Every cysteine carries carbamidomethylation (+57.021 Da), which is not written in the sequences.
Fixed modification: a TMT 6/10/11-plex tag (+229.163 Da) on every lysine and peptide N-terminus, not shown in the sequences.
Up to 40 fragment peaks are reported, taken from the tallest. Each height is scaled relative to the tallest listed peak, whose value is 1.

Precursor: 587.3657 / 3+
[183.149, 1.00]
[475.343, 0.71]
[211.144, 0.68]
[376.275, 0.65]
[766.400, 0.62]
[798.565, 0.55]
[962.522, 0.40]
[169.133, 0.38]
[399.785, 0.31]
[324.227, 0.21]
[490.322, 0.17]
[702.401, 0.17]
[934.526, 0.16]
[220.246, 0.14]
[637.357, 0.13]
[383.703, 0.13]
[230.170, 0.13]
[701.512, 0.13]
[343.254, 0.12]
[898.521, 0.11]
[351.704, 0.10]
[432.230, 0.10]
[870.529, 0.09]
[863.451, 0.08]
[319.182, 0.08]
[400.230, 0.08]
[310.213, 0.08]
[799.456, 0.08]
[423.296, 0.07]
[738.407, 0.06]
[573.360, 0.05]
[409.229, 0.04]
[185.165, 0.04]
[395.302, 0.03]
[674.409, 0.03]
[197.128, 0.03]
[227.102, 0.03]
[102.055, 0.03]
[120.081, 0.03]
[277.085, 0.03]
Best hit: LFM(+15.99)EPVPILVK
Certainty: confident, 99%
Alternatives: none found
Mods: oxidation on M3; Precursor error: +1.7 ppm; Matched intensity: 89%; Bond coverage: 9 of 10; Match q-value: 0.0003; Order not fixed by the main ion series: none
Fragment matches: {"immonium E": 102.055, "immonium F": 120.081, "internal PV-CO": 169.133, "internal PI-CO": 183.149, "internal PV": 197.128, "internal PI": 211.144, "internal EP": 227.102, "cleaved tag": 230.170, "internal M(+15.99)E": 277.085, "internal VPI": 310.213, "internal PIL": 324.227, "b1": 343.254, "y1": 376.275, "y5++": 399.785, "internal VPIL": 423.296, "y2": 475.343, "b2": 490.322, "b3-CH4SO": 573.360, "b3": 637.357, "y4": 701.512, "b4-CH4SO": 702.401, "a4": 738.407, "b4": 766.400, "y5": 798.565, "b5-CH4SO": 799.456, "b5": 863.451, "b6-CH4SO": 898.521, "a6": 934.526, "b6": 962.522}

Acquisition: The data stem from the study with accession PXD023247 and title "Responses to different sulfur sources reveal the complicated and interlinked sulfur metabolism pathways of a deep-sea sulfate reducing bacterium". Sample source (organism): Oceanidesulfovibrio marinus. Sample conditions: run type: fraction series; strain: CS1; material: cells. The protein sample was treated with trypsin for digestion. Instrument = Q Exactive Plus; fragmentation = HCD.